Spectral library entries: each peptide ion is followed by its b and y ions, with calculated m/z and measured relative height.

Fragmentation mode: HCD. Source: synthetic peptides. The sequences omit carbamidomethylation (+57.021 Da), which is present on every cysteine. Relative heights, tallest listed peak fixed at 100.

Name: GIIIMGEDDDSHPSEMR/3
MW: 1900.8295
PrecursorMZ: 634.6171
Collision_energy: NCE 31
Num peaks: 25
171.113 45 b2
175.119 35 y1
284.197 100 b3
306.159 36 y2
397.281 10 b4
422.193 5 y7^2+
435.202 3 y3
479.706 1 y8^2+
522.234 19 y4
528.321 1 b5
537.219 1 y9^2+
594.733 2 y10^2+
619.287 94 y5
642.282 1 b12^2+
659.254 1 y11^2+
687.765 25 y12^2+
714.385 5 b7
753.285 11 y13^2+
756.346 5 y6
809.827 5 y14^2+
843.378 4 y7
944.439 1 b9
958.405 7 y8
1073.432 3 y9
1374.523 1 y12

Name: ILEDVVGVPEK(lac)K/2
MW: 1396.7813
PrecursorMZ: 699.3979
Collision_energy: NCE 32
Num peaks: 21
147.113 22 y1
227.175 33 b2
347.229 20 y2
356.218 8 b3
464.279 1 y8^2+
471.245 19 b4
476.271 3 y3
570.313 7 b5
573.324 100 y4
586.314 2 y10^2+
669.382 1 b6
672.393 4 y5
726.403 2 b7
729.414 33 y6
825.472 6 b8
828.483 21 y7
927.551 3 y8
1042.578 3 y9
1171.620 4 y10
1251.683 1 b11
1284.705 2 y11

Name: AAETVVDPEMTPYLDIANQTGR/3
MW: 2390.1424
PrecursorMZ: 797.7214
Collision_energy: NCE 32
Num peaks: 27
143.081 16 b2
175.119 100 y1
232.140 13 y2
272.124 13 b3
461.247 72 y4
472.240 31 b5
494.265 1 y9^2+
571.309 19 b6
575.290 29 y5
624.323 20 y11^2+
646.327 53 y6
674.846 7 y12^2+
686.336 9 b7
759.411 36 y7
783.388 9 b8
853.414 9 y15^2+
874.438 44 y8
912.431 7 b9
987.522 26 y9
1043.471 9 b10
1060.520 5 y19^2+
1144.519 8 b11
1150.585 11 y10
1241.572 2 b12
1247.638 55 y11
1348.686 6 y12
1479.726 2 y13

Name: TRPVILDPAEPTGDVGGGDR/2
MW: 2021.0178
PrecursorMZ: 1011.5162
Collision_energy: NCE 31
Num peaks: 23
175.119 34 y1
258.156 10 b2
347.167 1 y3
404.189 4 y4
461.210 5 y5
560.279 32 y6
675.306 1 y7
680.445 3 b6
795.472 100 b7
833.375 1 y9
882.942 1 y18^2+
930.428 9 y10
960.992 1 y19^2+
963.562 1 b9
1092.605 8 b10
1227.560 72 y13
1290.705 1 b12
1342.587 4 y14
1462.754 12 b14
1568.755 1 y16
1667.823 1 y17
1764.876 3 y18
1847.913 4 b19

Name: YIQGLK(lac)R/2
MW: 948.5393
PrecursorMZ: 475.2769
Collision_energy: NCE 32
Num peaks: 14
175.119 36 y1
273.174 1 y4^2+
277.155 14 b2
337.203 9 y5^2+
375.235 9 y2
388.221 1 b6^2+
393.745 2 y6^2+
405.213 3 b3
462.235 3 b4
488.319 4 y3
545.341 51 y4
673.399 100 y5
775.435 1 b6
786.483 8 y6

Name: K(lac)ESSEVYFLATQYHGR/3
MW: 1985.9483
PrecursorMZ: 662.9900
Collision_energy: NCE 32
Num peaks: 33
175.119 44 y1
232.140 25 y2
266.635 4 y4^2+
330.166 33 b2
330.664 10 y5^2+
366.674 3 b6^2+
369.199 24 y3
381.188 33 y6^2+
416.707 6 y7^2+
417.198 28 b3
473.249 3 y8^2+
504.230 6 b4
521.740 2 b8^2+
532.263 46 y4
546.783 16 y9^2+
578.282 4 b9^2+
628.315 18 y10^2+
633.273 18 b5
660.321 30 y5
664.324 64 b11^2+
732.341 27 b6
761.369 67 y6
785.886 6 y13^2+
829.402 5 y14^2+
832.406 100 y7
878.415 15 b14^2+
895.404 43 b7
945.490 60 y8
1042.473 9 b8
1092.558 53 y9
1155.557 1 b9
1255.622 24 y10
1354.690 2 y11

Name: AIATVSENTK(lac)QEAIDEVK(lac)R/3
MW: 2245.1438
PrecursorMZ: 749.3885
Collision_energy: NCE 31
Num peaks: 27
175.119 100 y1
185.128 44 b2
256.166 16 b3
302.177 18 y4^2+
357.213 45 b4
375.235 9 y2
456.282 18 b5
474.303 25 y3
516.272 23 y8^2+
543.314 10 b6
580.301 8 y9^2+
603.346 29 y4
608.314 4 b11^2+
672.356 18 b7
708.354 25 b13^2+
718.373 69 y5
822.410 3 b15^2+
831.457 40 y6
886.931 5 b16^2+
902.494 54 y7
945.476 15 y15^2+
1031.537 55 y8
1036.523 3 b18^2+
1087.563 4 b10
1159.595 16 y9
1215.622 5 b11
1790.877 2 y14

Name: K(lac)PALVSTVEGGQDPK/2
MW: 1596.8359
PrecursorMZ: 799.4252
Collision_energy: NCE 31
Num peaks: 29
147.113 27 y1
244.166 100 y2
298.176 23 b2
359.193 3 y3
369.213 61 b3
415.206 5 y8^2+
482.297 27 b4
487.251 1 y4
544.273 6 y5
558.780 3 y11^2+
581.366 24 b5
601.294 15 y6
615.322 2 y12^2+
668.398 3 b6
677.846 3 b13^2+
699.367 12 y14^2+
730.337 14 y7
769.445 4 b7
829.405 9 y8
868.514 3 b8
930.453 12 y9
997.556 3 b9
1017.485 39 y10
1054.578 2 b10
1116.553 28 y11
1229.637 10 y12
1300.674 11 y13
1354.685 8 b13
1397.727 7 y14

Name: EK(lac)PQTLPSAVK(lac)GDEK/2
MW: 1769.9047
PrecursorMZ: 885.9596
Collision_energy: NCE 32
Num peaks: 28
147.113 5 y1
276.155 6 y2
330.166 31 b2
391.182 1 y3
427.219 2 b3
448.204 9 y4
453.232 1 y8^2+
501.759 2 y9^2+
555.277 1 b4
648.320 15 y5
656.325 3 b5
672.854 1 y12^2+
690.872 1 b12^2+
721.380 24 y13^2+
747.388 5 y6
748.386 3 b13^2+
769.409 3 b6
812.907 1 b14^2+
818.425 5 y7
821.438 2 y14^2+
905.457 2 y8
1002.510 100 y9
1115.594 13 y10
1123.599 1 b10
1216.642 16 y11
1323.715 1 b11
1344.701 2 y12
1441.753 31 y13

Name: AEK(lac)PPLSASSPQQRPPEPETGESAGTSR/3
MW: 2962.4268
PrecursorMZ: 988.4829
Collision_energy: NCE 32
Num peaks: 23
175.119 43 y1
201.087 12 b2
246.132 1 y5^2+
262.151 5 y2
401.203 30 b3
420.220 1 y4
498.256 4 b4
578.289 5 y6
697.352 5 b13^2+
707.332 1 y7
785.876 4 y15^2+
865.401 2 y9
936.976 2 b17^2+
962.461 22 y18^2+
1005.977 1 y19^2+
1049.493 17 y20^2+
1085.012 10 y21^2+
1091.496 3 y11
1128.528 22 y22^2+
1129.058 6 b21^2+
1185.070 6 y23^2+
1282.123 100 y25^2+
1414.645 1 y14

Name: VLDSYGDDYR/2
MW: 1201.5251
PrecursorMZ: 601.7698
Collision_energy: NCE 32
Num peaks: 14
175.119 40 y1
213.160 39 b2
328.187 16 b3
338.182 57 y2
394.664 1 y6^2+
415.219 6 b4
453.209 16 y3
552.236 1 y9^2+
568.236 3 y4
625.258 37 y5
788.321 18 y6
875.353 45 y7
990.380 100 y8
1103.464 17 y9

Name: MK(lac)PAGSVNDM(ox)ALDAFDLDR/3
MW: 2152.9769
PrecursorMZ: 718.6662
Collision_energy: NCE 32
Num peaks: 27
175.119 74 y1
290.146 19 y2
332.164 93 b2
333.166 16 y5^2+
372.191 10 b7^2+
403.230 57 y3
486.726 28 b9^2+
500.254 22 b4
518.257 43 y4
518.259 43 y9^2+
557.275 13 b5
560.244 7 b10^2+
595.763 4 b11^2+
644.307 40 b6
652.305 10 b12^2+
665.325 36 y5
736.362 90 y6
743.376 25 b7
827.872 1 y15^2+
851.389 100 y7
857.419 17 b8
863.391 2 y16^2+
911.917 7 y17^2+
964.473 46 y8
972.445 19 b9
1035.510 15 y9
1190.518 2 b11

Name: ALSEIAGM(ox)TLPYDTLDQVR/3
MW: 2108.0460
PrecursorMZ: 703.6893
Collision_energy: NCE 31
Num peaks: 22
175.119 66 y1
185.128 22 b2
274.187 5 y2
401.203 27 b4
402.246 23 y3
517.273 13 y4
553.777 14 y9^2+
585.324 8 b6
610.320 2 y10^2+
630.357 6 y5
642.346 8 b7
731.405 19 y6
789.381 5 b8
846.432 23 y7
890.429 15 b9
1003.513 4 b10
1009.495 14 y8
1019.512 5 y18^2+
1106.548 100 y9
1219.632 1 y10
1263.629 1 b12
1320.679 3 y11

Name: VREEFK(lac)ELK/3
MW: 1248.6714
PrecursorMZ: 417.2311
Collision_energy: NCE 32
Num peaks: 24
128.592 1 b2^2+
147.113 91 y1
193.113 2 b3^2+
195.123 1 y3^2+
256.177 18 b2
257.635 5 b4^2+
260.197 61 y2
295.181 11 y4^2+
331.169 3 b5^2+
368.716 13 y5^2+
385.219 19 b3
389.239 50 y3
431.227 7 b6^2+
495.748 1 b7^2+
514.262 100 b4
552.290 1 b8^2+
575.809 21 y8^2+
589.356 100 y4
661.330 30 b5
736.424 15 y5
861.446 10 b6
865.467 1 y6
990.489 13 b7
994.509 1 y7